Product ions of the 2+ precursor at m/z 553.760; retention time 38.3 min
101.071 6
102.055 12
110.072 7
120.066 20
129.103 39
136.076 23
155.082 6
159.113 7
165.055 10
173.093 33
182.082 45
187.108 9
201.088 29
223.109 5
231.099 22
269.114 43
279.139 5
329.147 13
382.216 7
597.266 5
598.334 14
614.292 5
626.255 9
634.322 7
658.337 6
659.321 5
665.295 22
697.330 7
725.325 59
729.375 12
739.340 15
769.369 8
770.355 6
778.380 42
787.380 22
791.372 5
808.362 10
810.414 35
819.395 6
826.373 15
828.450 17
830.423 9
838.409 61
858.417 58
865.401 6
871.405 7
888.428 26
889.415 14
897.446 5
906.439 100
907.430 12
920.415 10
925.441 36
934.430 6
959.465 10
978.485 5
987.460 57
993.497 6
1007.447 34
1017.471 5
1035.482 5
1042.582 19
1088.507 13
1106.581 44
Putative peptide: AEQLRMEET (prob. 99%)
Chemical formula: C44H75N13O18S; Explained intensity: 42%; Bonds covered: 8 of 8; Organism: Homo sapiens
Marked peaks:
- 101.071: imm(Q)
- 102.055: y1-H2O
- 120.066: y1
- 173.093: a2
- 201.088: b2
- 231.099: y2-H2O
- 329.147: b3
- 598.334: b5
- 665.295: y5
- 729.375: b6
- 778.380: y6
- 830.423: a7
- 858.417: b7
- 888.428: y7-H2O
- 889.415: y7-NH3
- 906.439: y7
- 959.465: a8
- 987.460: b8
- 1017.471: y8-H2O
- 1035.482: y8

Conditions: Material from Homo sapiens was analysed. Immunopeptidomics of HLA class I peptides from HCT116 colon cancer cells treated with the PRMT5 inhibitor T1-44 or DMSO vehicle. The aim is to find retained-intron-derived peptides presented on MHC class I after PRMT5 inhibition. The sample: strain: HCT116; material: colon cancer cells. The analysis was done without digesting the sample with a protease. Note that the instrument was Orbitrap Fusion Lumos.